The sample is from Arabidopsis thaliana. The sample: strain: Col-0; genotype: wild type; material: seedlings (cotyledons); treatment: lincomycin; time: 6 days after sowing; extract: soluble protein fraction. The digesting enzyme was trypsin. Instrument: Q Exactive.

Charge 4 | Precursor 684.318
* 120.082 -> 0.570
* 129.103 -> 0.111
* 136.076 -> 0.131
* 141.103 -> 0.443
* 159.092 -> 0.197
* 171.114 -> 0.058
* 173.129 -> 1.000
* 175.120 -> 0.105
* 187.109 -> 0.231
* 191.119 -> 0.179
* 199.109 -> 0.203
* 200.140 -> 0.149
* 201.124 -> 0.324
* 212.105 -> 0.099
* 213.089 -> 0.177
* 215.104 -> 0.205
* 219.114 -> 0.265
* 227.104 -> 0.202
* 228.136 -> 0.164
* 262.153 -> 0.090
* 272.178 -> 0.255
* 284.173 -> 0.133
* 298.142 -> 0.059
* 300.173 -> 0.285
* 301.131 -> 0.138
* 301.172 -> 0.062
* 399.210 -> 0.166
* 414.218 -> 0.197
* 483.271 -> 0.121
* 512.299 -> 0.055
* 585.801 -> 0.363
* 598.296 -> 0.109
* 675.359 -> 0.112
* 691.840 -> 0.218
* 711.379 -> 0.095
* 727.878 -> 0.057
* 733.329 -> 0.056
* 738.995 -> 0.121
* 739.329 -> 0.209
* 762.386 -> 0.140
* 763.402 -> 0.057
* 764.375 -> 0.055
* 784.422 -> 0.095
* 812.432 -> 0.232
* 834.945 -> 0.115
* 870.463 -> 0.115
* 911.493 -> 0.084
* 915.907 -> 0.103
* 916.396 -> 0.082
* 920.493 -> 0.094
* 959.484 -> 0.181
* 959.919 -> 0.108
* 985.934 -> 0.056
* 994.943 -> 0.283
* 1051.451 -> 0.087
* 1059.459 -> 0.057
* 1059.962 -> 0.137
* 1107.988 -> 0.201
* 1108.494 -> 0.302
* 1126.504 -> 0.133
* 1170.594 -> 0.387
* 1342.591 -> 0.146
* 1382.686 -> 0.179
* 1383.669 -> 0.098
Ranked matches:
  TVFATPEASFGFHTDC[Carbamidomethyl]GFSYIHSR (secure)
Chemical formula: C124H172N32O37S
Calculated mass: 2733.2282 Da
Matched intensity: 42%
Backbone bonds with an ion: 13 of 23
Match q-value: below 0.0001
Neutral mass: 2733.243 Da
Residues the ladder does not order: T1-V2, F3-T5, A8-S9, F10-H13, T14-D15, C16-F18
Assignments: 120.08 [F immonium], 136.08 [Y immonium], 173.13 [a2], 175.12 [y1], 201.12 [b2], 262.15 [y2], 298.14 [internal PEA], 399.21 [y3], 414.22 [internal YIH], 512.30 [y4], 675.36 [y5], 739.00 [y19+++], 739.33 [y19+++ M+1], 762.39 [y6], 915.91 [y15++], 985.93 [y17-H2O++], 994.94 [y17++], 1059.46 [y18++], 1059.96 [y18++ M+1], 1107.99 [y19++], 1108.49 [y9-H2O], 1126.50 [y9], 1342.59 [y11]